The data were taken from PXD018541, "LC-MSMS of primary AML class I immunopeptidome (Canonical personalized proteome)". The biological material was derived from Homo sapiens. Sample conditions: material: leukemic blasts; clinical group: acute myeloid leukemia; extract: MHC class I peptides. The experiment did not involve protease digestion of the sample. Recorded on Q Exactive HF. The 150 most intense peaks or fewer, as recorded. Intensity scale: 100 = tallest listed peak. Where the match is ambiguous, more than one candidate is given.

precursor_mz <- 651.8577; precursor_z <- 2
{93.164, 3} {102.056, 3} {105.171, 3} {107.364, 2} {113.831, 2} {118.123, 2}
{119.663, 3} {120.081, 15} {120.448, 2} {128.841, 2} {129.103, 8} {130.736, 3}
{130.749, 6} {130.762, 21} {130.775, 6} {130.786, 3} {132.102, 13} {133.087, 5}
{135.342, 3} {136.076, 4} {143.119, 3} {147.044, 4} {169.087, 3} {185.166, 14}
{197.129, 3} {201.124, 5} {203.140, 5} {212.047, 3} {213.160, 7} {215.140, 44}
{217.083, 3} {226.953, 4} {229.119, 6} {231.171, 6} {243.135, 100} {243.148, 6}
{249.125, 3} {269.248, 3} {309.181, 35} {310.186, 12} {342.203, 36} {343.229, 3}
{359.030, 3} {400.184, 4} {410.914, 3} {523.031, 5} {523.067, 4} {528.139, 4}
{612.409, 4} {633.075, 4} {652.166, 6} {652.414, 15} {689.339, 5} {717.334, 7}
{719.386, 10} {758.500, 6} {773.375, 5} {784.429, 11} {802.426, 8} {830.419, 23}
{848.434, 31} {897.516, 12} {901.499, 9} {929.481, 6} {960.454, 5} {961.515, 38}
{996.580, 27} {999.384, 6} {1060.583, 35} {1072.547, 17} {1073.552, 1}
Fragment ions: 102.06 imm(E), 132.10 y1, 201.12 internal EV-CO, 213.16 y2-H2O, 215.14 a2, 229.12 internal EV, 231.17 y2, 243.14 b2, 342.20 b3, 719.39 y6, 784.43 y7-CH4SO, 830.42 y7-H2O, 848.43 y7, 897.52 y8-CH4SO, 961.52 y8, 996.58 y9-CH4SO, 1060.58 y9, 1072.55 b9, 1073.55 b9 isotope
Suggested sequence: IEVIENRM[+15.9949]AVL
Chance of being right: 99%
Mods: oxidation on M8 | Molecular formula: C56H99N15O18S | Intensity explained: 58% | Cleavages seen: 6 of 10 | From protein: Nuclear autoantigenic sperm protein (NASP, P49321) | Location: 611-621 | Protein's organism: Homo sapiens